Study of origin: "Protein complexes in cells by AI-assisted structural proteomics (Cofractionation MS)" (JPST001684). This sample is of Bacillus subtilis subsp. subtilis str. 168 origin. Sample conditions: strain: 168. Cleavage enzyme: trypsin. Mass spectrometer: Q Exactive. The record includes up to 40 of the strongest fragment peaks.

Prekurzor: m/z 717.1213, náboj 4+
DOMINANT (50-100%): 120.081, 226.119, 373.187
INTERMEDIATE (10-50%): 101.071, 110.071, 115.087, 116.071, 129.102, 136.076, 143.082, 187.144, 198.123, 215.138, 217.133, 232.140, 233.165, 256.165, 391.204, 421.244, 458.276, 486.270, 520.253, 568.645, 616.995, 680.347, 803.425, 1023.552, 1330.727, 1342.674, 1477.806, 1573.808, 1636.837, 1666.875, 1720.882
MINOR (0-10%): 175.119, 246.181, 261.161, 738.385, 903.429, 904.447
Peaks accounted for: 246.181 (y2 +VK); 1636.837 (y14); 903.429 (b9); 129.102 (y1-H2O); 110.071 (H immonium)
Peptide call: KGHPEPEGAVGVAPEIVHLVETEEDVK, about even, 60%
Neutral mass: 2864.456 Da